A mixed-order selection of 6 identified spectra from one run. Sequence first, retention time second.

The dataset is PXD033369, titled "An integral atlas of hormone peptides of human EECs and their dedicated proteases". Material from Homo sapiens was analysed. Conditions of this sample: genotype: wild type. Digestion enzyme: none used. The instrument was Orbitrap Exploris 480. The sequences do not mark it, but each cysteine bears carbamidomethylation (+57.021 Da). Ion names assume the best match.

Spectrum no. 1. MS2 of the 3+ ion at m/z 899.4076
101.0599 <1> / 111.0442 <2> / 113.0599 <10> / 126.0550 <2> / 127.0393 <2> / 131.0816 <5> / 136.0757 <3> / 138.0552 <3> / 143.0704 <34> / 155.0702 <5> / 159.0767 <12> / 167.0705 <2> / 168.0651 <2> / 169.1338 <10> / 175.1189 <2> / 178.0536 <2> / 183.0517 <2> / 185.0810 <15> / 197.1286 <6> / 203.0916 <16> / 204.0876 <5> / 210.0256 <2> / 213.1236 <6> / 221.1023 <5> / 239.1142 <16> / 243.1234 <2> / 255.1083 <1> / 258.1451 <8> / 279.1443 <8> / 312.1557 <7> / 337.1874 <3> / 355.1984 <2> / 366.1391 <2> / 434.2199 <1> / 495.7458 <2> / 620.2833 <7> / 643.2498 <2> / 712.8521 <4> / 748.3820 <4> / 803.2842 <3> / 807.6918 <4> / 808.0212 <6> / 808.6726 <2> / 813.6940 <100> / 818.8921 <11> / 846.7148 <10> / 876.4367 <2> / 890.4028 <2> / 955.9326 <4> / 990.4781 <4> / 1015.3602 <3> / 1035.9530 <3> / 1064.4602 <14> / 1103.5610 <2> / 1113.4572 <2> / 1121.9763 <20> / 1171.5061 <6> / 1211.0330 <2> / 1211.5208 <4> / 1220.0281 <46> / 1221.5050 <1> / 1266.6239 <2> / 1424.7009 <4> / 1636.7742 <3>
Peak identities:
y(1) +R	175.1189
y(3) +CV	434.2199
y(5) +GE	620.2833
y(6) +K	748.3820
y(7) +Q	876.4367
y(8) +N	990.4781
y(8)^2+	495.7458
y(9) +L	1103.5610
y(10) +Y	1266.6239
y(12) +GT	1424.7009
y(12)^2+	712.8521
y(14) +PD	1636.7742
y(14)^2+	818.8921
y(16)^2+ +NC	955.9326
y(17)^2+ +C	1035.9530
y(18)^2+ +G	1064.4602
y(19)^2+ +D	1121.9763
y(20)^2+ +V	1171.5061
y(21)^2+ +P	1220.0281
y(21)^3+	813.6940
y(22)^3+ +V	846.7148
b(2) +SA	159.0767
b(3) +V	258.1451
b(4) +P	355.1984
y(15)-NH3^2+	890.4028
y(19)-NH3^2+	1113.4572
y(21)-H2O^2+	1211.0330
y(21)-NH3^2+	1211.5208
b(4)-H2O	337.1874
a(2)	131.0816
int. PVD	312.1557
int. PVDGCN	643.2498
immonium Y	136.0757
First choice: SAVPVDGCNCPDGTYLNQKGECVR [90%]
Eluted at 36.0 min

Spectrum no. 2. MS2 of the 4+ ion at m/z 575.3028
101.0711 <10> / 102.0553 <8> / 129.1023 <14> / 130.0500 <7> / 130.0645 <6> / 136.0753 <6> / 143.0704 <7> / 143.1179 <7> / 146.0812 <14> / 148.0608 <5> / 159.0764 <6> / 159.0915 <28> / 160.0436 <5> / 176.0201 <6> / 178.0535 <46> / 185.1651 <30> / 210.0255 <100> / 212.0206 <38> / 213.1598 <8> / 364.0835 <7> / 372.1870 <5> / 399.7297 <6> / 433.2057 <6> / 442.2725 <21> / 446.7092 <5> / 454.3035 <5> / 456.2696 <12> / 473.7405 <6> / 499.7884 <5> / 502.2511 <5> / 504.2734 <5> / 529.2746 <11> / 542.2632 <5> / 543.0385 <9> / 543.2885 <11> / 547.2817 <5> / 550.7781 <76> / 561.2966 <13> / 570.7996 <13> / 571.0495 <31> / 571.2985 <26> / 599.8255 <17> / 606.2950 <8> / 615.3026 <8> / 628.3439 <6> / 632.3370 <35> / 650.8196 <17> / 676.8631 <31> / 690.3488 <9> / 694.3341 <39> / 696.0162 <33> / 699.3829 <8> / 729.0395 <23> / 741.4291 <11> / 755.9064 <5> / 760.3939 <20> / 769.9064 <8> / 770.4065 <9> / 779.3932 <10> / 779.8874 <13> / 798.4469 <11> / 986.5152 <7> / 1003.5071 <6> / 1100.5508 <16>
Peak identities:
y(1) +E	148.0608
y(3) +RE	433.2057
y(4) +K	561.2966
y(5) +A	632.3370
y(6) +Q	760.3939
y(7)^2+ +W	473.7405
y(8) +G	1003.5071
y(8)^2+	502.2511
y(9) +P	1100.5508
y(9)^2+	550.7781
y(10)^2+ +E	615.3026
y(11)^2+ +A	650.8196
y(12)^2+ +S	694.3341
y(14)^2+ +GL	779.3932
y(18)^3+	696.0162
y(19)^3+ +V	729.0395
b(2) +LV	213.1598
b(6)	741.4291
b(7) +G	798.4469
b(7)^2+	399.7297
b(8)^2+ +L	456.2696
b(9)^2+ +S	499.7884
b(11)^2+ +AE	599.8255
b(13)^2+ +PG	676.8631
b(14)^2+ +W	769.9064
y(1)-H2O	130.0500
y(4)-H2O	543.2885
y(6)-NH3^2+	372.1870
y(9)-NH3^2+	542.2632
y(10)-H2O^2+	606.2950
a(2)	185.1651
prec-H2O^4+	570.7996
prec-NH3^4+	571.0495
int. SA	159.0764
int. DREK	529.2746
immonium Q	101.0711
immonium E	102.0553
immonium W	159.0915
prec-NH3^4+ M+1	571.2985
b(14)^2+ M+1	770.4065
First choice: LVDREKGLSAEPGWQAKREE [99%]
Eluted at 27.2 min

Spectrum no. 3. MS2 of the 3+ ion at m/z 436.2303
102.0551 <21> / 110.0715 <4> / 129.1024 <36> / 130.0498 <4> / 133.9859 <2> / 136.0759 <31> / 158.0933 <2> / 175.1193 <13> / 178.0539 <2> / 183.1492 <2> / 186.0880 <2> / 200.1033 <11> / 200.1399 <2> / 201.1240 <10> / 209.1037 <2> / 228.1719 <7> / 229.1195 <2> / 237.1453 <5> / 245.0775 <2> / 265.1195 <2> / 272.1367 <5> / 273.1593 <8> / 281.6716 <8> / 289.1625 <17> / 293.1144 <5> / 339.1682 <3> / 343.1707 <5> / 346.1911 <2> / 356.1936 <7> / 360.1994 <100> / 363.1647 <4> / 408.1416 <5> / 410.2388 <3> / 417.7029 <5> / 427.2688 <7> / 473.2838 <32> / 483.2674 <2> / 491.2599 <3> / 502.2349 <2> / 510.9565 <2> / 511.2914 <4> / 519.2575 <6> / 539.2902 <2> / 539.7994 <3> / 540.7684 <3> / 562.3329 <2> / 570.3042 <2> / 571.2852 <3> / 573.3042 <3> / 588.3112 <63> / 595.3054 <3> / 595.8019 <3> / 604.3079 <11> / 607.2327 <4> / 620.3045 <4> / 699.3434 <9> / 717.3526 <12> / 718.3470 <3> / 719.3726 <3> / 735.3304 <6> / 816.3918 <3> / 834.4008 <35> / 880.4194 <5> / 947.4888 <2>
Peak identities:
y(1) +R	175.1193
y(2) +N	289.1625
y(3) +A	360.1994
y(4) +I	473.2838
y(4)^2+	237.1453
y(5) +D	588.3112
y(6) +E	717.3526
y(7) +Y	880.4194
y(10)^2+ +KAQ	604.3079
b(2) +VK	228.1719
b(4) +AQ	427.2688
b(6) +YE	719.3726
b(7) +D	834.4008
b(7)^2+	417.7029
b(8) +I	947.4888
y(1)-NH3	158.0933
y(2)-NH3	272.1367
y(3)-NH3	343.1707
y(5)-H2O	570.3042
y(5)-NH3	571.2852
y(6)-H2O	699.3434
y(10)-H2O^2+	595.3054
b(4)-NH3	410.2388
b(5)-NH3	573.3042
b(7)-H2O	816.3918
int. AN	186.0880
int. AQ	200.1033
int. KA	200.1399
int. DI-CO	201.1240
int. DI	229.1195
int. ED	245.0775
int. YE-CO	265.1195
int. YE	293.1144
int. AQY	363.1647
int. YED	408.1416
int. KAQY	491.2599
immonium E	102.0551
immonium Y	136.0759
y(10)-H2O^2+ M+1	595.8019
First choice: VKAQYEDIANR [99%]
Eluted at 21.0 min

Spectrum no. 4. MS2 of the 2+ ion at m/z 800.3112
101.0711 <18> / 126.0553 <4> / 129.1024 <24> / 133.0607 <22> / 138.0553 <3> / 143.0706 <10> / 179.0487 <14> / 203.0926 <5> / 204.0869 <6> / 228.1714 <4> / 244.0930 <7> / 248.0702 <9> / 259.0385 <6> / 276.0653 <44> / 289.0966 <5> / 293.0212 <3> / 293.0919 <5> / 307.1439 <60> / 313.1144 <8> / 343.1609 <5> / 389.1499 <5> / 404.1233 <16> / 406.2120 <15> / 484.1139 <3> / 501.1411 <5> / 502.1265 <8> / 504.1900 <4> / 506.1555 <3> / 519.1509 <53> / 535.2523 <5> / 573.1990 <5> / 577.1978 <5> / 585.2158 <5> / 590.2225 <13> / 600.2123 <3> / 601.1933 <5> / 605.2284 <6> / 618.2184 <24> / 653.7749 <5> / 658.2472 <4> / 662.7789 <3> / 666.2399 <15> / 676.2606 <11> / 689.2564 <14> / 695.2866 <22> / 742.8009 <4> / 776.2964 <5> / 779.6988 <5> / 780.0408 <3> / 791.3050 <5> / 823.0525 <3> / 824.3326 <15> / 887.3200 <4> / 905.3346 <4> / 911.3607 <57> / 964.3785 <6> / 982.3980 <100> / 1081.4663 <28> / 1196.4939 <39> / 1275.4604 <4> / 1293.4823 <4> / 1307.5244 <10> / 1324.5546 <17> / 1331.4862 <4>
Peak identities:
y(1) +C	179.0487
y(2) +K	307.1439
y(3) +V	406.2120
y(4) +E	535.2523
y(5) +C	695.2866
y(6) +E	824.3326
y(7) +S	911.3607
y(8) +A	982.3980
y(9) +V	1081.4663
y(10) +D	1196.4939
y(11) +Q	1324.5546
y(11)^2+	662.7789
y(12)^2+ +C	742.8009
b(2) +DC	276.0653
b(3) +Q	404.1233
b(4) +D	519.1509
b(5) +V	618.2184
b(6) +A	689.2564
b(7) +S	776.2964
b(8) +E	905.3346
b(11) +CEV	1293.4823
y(8)-H2O	964.3785
y(11)-NH3	1307.5244
y(11)-H2O^2+	653.7749
b(4)-H2O	501.1411
b(4)-NH3	502.1265
b(5)-H2O	600.2123
b(5)-NH3	601.1933
b(8)-H2O	887.3200
b(11)-H2O	1275.4604
a(2)	248.0702
a(5)	590.2225
prec-H2O^2+	791.3050
int. VK	228.1714
int. QD	244.0930
int. CQ	289.0966
int. QDV	343.1609
int. CEV	389.1499
int. SECE	506.1555
immonium Q	101.0711
First choice: DCQDVASECEVKC [99%]
Eluted at 18.7 min

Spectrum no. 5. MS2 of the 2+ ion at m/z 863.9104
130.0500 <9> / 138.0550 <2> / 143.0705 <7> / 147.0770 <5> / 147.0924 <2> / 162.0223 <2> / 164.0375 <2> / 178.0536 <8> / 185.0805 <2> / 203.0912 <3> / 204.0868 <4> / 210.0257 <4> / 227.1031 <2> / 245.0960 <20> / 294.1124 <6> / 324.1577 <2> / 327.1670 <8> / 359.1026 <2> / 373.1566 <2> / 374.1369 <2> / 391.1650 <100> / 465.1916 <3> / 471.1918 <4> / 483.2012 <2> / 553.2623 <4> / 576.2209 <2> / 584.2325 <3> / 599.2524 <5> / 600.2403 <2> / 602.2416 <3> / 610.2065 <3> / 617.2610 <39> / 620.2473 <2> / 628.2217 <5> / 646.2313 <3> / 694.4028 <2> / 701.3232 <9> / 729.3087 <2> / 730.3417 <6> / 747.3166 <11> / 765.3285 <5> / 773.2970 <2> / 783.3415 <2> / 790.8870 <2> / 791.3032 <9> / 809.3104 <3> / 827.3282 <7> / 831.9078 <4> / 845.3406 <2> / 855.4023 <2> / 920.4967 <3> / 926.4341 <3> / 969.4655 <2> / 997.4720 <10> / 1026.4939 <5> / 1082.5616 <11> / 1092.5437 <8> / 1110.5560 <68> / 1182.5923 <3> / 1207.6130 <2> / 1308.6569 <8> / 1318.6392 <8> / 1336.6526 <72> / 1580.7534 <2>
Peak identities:
y(1) +Q	147.0770
y(2) +M(+15.99)	294.1124
y(3) +P	391.1650
y(5) +PE	617.2610
y(6) +L	730.3417
y(9) +PQA	1026.4939
y(10) +R	1182.5923
b(7)	701.3232
b(9) +PQ	926.4341
b(10) +A	997.4720
b(11) +L	1110.5560
b(12) +P	1207.6130
b(13) +E	1336.6526
b(15) +PM(+15.99)	1580.7534
y(1)-NH3	130.0500
y(3)-CH4SO	327.1670
y(3)-H2O	373.1566
y(3)-NH3	374.1369
y(5)-CH4SO	553.2623
y(5)-H2O	599.2524
y(5)-NH3	600.2403
b(11)-H2O	1092.5437
b(13)-H2O	1318.6392
a(11)	1082.5616
a(13)	1308.6569
prec-CH4SO^2+	831.9078
prec-NH3^2+	855.4023
int. PE	227.1031
int. PM(+15.99)	245.0960
int. PEP	324.1577
int. PEPM(+15.99)	471.1918
First choice: EATDGARPQALPEPM(+15.99)Q [99%]
Eluted at 28.8 min

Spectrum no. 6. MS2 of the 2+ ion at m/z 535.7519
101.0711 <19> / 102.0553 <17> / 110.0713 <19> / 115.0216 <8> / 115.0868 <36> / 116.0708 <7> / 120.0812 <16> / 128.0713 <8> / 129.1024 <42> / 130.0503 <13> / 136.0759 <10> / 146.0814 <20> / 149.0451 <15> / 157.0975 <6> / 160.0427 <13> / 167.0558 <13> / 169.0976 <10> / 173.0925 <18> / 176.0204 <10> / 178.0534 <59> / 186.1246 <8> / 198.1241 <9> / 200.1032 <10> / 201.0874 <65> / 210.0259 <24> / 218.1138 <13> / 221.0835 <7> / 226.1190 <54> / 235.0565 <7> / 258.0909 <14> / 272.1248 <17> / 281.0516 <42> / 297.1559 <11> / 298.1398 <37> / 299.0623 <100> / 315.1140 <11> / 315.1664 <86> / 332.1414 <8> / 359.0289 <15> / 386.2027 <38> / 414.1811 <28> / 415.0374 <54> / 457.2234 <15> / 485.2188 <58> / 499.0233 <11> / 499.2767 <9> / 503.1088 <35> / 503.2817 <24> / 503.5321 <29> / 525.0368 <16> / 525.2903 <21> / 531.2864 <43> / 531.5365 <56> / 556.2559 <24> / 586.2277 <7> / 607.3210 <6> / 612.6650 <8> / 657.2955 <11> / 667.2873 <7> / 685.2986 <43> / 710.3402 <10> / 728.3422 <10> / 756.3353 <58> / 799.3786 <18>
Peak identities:
y(2) +QA	218.1138
y(3) +P	315.1664
y(4) +A	386.2027
y(8)	799.3786
b(2) +AE	201.0874
b(3) +A	272.1248
b(6) +PCG	586.2277
b(7) +V	685.2986
b(8) +A	756.3353
y(2)-H2O	200.1032
y(3)-H2O	297.1559
y(3)-NH3	298.1398
b(7)-H2O	667.2873
a(2)	173.0925
a(8)	728.3422
int. PCG	315.1140
int. PCGV	414.1811
int. PCGVA	485.2188
immonium Q	101.0711
immonium E	102.0553
First choice: AEAPCGVAPQA [99%]
Eluted at 25.4 min